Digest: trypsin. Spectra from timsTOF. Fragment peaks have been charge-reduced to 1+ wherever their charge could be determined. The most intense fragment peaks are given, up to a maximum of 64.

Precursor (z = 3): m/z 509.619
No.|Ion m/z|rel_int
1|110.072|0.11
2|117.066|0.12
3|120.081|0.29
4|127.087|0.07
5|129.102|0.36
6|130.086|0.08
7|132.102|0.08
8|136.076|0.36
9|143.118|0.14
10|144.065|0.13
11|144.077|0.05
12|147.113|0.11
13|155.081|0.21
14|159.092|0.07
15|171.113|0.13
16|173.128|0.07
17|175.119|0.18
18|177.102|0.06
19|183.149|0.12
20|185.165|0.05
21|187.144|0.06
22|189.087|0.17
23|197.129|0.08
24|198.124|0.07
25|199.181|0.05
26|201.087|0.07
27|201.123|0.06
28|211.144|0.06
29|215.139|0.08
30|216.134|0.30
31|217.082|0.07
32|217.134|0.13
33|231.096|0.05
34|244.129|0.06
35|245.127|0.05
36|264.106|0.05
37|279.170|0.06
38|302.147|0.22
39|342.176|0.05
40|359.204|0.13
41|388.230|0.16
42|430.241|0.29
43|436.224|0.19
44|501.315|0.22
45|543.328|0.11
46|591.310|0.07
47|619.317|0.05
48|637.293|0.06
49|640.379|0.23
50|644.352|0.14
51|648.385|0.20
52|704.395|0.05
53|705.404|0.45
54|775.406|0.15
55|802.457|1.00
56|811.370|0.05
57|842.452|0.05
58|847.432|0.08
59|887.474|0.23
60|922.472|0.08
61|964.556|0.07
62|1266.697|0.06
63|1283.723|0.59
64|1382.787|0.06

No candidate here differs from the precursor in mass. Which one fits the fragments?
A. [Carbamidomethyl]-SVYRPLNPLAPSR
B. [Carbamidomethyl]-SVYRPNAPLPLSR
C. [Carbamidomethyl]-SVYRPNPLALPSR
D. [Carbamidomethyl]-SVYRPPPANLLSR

Answer: A
b and y ions matched in the spectrum: 10 for A, 5 for B, 8 for C and 5 for D.

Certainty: 0.85
What each peak is:
a1: 117.066
immonium Y: 136.076
y1: 175.119
a2: 216.134
b2: 244.129
y2-NH3: 245.127
y3-NH3: 342.176
y3: 359.204
y4: 430.241
y5: 543.328
y6: 640.379
b7: 887.474
y9: 964.556
y11-NH3: 1266.697
y11: 1283.723
y12: 1382.787